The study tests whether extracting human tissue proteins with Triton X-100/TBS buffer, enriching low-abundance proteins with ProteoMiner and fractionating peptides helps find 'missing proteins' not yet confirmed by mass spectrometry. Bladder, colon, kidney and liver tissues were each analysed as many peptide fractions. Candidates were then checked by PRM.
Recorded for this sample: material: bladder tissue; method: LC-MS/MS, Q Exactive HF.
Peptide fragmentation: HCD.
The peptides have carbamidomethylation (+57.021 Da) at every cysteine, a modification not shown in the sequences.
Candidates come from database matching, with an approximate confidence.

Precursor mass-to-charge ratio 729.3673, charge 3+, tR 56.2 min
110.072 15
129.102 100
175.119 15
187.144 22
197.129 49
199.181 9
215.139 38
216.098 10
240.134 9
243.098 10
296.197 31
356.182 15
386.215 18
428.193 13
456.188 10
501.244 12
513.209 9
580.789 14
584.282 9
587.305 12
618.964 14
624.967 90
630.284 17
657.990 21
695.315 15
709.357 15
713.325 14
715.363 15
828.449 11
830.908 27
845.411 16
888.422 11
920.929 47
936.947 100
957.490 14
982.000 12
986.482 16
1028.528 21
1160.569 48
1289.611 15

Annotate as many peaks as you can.
175.119 = y1 +R, 386.215 = y3 +NP, 501.244 = y4 +D, 630.284 = y5 +E, 845.411 = y7 +SK, 1160.569 = y10 +PAF, 580.789 = y10^2, 1289.611 = y11 +E, 709.357 = y12^2 +K, 830.908 = y14^2 +GW, 888.422 = y15^2 +D, 936.947 = y16^2 +P, 624.967 = y16^3, 986.482 = y17^2 +V, 657.990 = y17^3, 215.139 = b2 +LT, 197.129 = b2-H2O, 296.197 = b3-H2O, 187.144 = a2, 456.188 = internal PDGW, 584.282 = internal PDGWK, 713.325 = internal PDGWKE

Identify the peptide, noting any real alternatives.
LTVPDGWKEPAFSKEDNPR
Estimated probability: 99%
Further peaks fit a co-eluting peptide: SEKPNWDYHAEIQAFGHR (3+), giving 587.305 = y5, 715.363 = y6, 828.449 = y7, 957.490 = y8, 1028.528 = y9